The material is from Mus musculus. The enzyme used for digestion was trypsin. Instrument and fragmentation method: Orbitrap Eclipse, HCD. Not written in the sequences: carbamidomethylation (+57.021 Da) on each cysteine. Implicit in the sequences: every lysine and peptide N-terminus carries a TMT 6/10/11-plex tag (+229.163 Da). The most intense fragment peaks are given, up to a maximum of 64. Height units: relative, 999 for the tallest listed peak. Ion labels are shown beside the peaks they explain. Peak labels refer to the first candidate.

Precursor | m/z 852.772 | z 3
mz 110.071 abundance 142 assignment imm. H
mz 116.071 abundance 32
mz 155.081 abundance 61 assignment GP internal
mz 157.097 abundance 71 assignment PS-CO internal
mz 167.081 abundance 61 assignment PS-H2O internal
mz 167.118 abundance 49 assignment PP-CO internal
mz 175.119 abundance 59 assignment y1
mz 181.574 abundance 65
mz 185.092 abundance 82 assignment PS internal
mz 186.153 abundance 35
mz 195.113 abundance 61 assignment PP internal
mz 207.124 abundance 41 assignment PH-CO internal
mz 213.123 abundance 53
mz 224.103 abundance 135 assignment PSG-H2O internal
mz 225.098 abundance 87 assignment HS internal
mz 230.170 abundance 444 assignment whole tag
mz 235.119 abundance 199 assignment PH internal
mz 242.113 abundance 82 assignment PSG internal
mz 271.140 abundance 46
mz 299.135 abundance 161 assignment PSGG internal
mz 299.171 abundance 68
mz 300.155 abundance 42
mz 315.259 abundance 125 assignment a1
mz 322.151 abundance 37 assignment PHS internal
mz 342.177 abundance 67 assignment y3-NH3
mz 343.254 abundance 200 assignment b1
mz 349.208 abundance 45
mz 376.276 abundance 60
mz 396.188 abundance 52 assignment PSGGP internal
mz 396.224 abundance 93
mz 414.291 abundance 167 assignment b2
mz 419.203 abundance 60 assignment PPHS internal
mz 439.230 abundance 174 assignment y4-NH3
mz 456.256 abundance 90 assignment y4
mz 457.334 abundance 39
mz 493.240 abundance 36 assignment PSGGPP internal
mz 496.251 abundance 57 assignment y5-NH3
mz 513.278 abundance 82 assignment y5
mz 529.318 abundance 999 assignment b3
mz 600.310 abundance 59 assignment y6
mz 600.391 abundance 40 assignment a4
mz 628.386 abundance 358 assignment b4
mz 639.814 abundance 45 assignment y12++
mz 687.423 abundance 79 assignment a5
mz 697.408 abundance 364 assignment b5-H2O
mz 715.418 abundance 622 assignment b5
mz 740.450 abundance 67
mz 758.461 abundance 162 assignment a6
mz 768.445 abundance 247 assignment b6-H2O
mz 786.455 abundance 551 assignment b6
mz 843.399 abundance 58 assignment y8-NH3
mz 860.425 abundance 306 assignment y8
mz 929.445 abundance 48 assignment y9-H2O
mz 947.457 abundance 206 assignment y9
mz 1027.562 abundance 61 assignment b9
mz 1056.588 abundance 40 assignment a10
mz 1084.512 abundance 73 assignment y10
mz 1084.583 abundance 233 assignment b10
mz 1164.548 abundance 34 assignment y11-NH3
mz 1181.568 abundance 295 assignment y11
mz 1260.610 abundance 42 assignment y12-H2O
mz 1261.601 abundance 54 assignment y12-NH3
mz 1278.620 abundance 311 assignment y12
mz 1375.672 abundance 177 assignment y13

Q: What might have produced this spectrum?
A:
  LADVSAPSGGPPPPHSPYSGPPSR (confidence 99%)

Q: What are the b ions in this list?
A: b1, b2, b3, b4, b5, b6, b9 and b10.